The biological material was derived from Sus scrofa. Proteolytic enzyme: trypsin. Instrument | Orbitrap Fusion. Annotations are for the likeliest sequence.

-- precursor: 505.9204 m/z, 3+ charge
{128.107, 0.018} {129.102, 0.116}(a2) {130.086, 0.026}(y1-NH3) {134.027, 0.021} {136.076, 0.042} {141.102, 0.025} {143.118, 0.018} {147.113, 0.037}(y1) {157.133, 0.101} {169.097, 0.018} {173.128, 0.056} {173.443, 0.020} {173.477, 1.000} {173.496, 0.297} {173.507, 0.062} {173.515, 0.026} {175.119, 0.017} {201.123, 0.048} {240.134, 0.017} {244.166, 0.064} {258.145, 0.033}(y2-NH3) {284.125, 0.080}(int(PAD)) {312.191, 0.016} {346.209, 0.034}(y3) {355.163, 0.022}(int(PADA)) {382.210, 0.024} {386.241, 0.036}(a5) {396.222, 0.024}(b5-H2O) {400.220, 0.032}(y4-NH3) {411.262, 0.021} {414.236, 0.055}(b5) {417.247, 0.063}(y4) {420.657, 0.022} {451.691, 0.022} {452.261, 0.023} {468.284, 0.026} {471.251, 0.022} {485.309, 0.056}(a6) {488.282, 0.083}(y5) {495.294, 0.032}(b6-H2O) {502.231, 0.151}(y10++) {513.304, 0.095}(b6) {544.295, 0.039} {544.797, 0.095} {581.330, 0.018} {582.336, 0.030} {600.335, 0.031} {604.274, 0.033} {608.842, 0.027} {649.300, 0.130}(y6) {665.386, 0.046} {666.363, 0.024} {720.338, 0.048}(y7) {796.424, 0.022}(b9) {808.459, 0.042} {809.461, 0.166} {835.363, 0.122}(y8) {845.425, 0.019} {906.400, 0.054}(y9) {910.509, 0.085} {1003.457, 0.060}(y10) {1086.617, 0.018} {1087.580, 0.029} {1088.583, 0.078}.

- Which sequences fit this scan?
  VGLSGVPADAC[Carboxymethyl]AAAQK
Probability correct: 0.99
Not ruled out: none close

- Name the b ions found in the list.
  b5, b6 and b9.

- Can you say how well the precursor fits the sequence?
  The calculated m/z equals 505.9206; accordingly, the error equals -0.3 ppm.

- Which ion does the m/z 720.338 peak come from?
  mz=720.338; ion=y7; description=the last 7 residues (ACAAAQK), charge 1+

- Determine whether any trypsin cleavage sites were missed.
  Missed cleavages: none.